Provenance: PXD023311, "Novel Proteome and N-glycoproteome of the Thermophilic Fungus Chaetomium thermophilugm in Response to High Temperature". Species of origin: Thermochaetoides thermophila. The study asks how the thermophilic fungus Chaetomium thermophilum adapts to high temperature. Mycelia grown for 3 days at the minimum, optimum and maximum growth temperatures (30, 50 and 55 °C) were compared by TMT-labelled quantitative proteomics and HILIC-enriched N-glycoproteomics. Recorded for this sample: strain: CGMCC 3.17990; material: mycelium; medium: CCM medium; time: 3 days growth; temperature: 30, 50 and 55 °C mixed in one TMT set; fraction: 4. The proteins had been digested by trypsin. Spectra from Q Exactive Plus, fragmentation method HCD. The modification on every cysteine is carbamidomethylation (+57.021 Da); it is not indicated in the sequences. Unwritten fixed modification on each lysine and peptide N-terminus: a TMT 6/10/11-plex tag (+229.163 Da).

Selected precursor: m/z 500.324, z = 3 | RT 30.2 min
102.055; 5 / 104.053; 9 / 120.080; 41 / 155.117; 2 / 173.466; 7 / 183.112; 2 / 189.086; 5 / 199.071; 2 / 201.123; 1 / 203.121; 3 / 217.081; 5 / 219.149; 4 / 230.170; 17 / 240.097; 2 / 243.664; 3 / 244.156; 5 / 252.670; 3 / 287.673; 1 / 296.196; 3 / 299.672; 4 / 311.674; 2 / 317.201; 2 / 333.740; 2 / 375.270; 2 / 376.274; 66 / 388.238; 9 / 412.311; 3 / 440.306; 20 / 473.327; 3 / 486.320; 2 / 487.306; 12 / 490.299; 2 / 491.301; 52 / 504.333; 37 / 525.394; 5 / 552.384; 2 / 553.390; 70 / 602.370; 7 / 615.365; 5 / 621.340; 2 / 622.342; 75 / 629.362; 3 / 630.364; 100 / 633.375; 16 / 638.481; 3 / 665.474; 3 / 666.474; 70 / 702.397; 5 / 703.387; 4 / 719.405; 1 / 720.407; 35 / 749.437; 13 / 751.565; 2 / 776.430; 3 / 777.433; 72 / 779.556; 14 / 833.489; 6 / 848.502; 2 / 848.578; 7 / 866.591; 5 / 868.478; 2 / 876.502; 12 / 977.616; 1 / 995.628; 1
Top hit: PLILLSEQK
Estimated confidence: 99%
Elemental formula: C64[13C]8H125N13[15N]2O18; Explained intensity: 49%; Cleavages seen: 7 of 8; Protein match: Mitochondrial heat shock protein 60-like protein (CTHT_0006080, G0RYB3); Taxon: Chaetomium thermophilum; Order not shown by the fragments: P1-L2
Ions assigned: 553.390 = b3, 666.474 = b4, 376.274 = y1, 504.333 = y2, 720.407 = y4, 440.306 = b2, 230.170 = whole tag, 633.375 = y3, 779.556 = b5, 487.306 = y2-NH3, 848.578 = b6-H2O, 833.489 = y5, 217.081 = SE internal, 615.365 = y3-H2O, 102.055 = immonium E, 525.394 = a3, 244.156 = y2-NH3(2+), 189.086 = SE-CO internal, 702.397 = y4-H2O, 866.591 = b6, 703.387 = y4-NH3, 412.311 = a2, 252.670 = y2(2+), 638.481 = a4, 751.565 = a5, 183.112 = LS-H2O internal, 486.320 = y2-H2O, 199.071 = SE-H2O internal, 977.616 = b7-H2O, 995.628 = b7, 201.123 = LS internal